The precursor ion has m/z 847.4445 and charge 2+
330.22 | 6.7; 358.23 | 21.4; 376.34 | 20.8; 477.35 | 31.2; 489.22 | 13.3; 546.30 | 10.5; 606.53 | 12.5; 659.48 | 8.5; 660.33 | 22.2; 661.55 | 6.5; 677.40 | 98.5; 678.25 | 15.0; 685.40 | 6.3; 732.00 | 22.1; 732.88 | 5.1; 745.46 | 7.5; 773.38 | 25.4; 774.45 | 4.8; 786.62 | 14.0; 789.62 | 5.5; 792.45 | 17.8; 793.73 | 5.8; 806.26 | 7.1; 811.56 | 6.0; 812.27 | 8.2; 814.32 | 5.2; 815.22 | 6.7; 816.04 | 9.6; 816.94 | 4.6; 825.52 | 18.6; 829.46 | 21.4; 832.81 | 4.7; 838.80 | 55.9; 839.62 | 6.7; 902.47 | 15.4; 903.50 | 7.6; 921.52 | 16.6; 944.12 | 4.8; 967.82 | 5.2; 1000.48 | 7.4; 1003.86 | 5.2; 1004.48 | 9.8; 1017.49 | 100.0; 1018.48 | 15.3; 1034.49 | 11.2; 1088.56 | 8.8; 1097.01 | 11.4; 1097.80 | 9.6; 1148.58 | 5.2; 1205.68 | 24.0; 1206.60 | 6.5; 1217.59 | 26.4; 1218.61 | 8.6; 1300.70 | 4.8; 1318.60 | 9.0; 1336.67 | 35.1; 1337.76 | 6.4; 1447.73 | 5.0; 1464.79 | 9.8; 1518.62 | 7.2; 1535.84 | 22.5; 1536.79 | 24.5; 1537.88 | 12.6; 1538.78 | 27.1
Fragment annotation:
m/z 1017.49: b7
m/z 677.40: y4
m/z 838.80: prec-H2O 2+
m/z 1336.67: y10
m/z 477.35: y2
m/z 1217.59: b9
m/z 773.38: b5
m/z 1205.68: y9
m/z 660.33: b4
m/z 358.23: b1
m/z 376.34: y1
m/z 792.45: y5
m/z 921.52: y6
m/z 902.47: b6
m/z 1018.48: b7 M+1
m/z 678.25: y4 M+1
m/z 489.22: b2
m/z 606.53: y3
m/z 1034.49: y7
m/z 546.30: b3
m/z 1318.60: b10
m/z 1088.56: b8
m/z 1218.61: b9 M+1
m/z 659.48: y4-H2O
m/z 745.46: a5
m/z 1000.48: b7-NH3
m/z 330.22: a1
m/z 1206.60: y9 M+1
m/z 1337.76: y10 M+1
m/z 1148.58: y8
m/z 1300.70: b10-H2O
Proposed sequence: (tmt)-QMGNLEDAETK(tmt)
Confidence in the match: secure, 99%
Modifications: a TMT 6/10/11-plex tag on the N-terminus and a TMT 6/10/11-plex tag on K11 | Theoretical neutral mass: 1692.8758 Da | Mass error: -0.8 ppm | Backbone bonds with an ion: 10 of 10 | Protein's organism: Homo sapiens | Precursor neutral mass: 1692.874 Da | Residues whose order the peaks leave open: none

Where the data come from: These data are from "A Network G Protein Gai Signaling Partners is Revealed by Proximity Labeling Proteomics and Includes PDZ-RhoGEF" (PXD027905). The sample material stems from Homo sapiens. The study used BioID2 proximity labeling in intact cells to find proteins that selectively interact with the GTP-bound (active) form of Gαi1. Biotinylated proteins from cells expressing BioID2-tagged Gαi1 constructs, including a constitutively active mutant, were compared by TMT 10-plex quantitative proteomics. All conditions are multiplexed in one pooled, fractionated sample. The protein sample was treated with trypsin for digestion. Instrument and fragmentation method: Orbitrap Fusion, CID. MS2 resolution: low (0.5 m/z tolerance).